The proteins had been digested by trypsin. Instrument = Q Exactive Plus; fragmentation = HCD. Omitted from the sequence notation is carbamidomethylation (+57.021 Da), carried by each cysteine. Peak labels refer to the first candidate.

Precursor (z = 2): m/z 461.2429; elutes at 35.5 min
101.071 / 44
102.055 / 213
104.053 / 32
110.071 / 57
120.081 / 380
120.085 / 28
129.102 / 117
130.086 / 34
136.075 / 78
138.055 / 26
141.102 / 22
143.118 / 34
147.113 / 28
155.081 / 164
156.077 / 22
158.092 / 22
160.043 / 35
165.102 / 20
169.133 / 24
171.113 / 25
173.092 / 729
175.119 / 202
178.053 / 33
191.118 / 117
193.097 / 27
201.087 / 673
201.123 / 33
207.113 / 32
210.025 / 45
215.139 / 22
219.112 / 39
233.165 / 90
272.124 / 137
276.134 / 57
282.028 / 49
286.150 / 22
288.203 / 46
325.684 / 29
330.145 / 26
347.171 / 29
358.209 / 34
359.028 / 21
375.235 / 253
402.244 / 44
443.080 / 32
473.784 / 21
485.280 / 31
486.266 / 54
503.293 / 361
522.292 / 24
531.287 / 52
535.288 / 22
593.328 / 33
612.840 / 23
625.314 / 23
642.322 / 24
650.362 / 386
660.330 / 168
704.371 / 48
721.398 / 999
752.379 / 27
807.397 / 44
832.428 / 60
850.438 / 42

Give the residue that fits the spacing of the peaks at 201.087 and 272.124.
A residue mass of 71.037, that of alanine (A), matches the observed gap of 71.037.

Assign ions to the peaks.
m/z 101.071: immonium Q
m/z 102.055: immonium E
m/z 120.081: immonium F
m/z 158.092: y1-NH3
m/z 173.092: a2
m/z 175.119: y1
m/z 191.118: AF-CO internal
m/z 201.087: b2
m/z 201.123: SL internal
m/z 219.112: AF internal
m/z 272.124: b3
m/z 276.134: FQ internal
m/z 288.203: y2
m/z 325.684: y5²⁺
m/z 347.171: AFQ internal
m/z 358.209: y3-NH3
m/z 375.235: y3
m/z 485.280: y4-H2O
m/z 486.266: y4-NH3
m/z 503.293: y4
m/z 650.362: y5
m/z 704.371: y6-NH3
m/z 721.398: y6
m/z 832.428: y7-H2O
m/z 850.438: y7

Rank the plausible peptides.
AEAFQSLR
Match probability: 0.99

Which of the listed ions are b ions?
b2 and b3.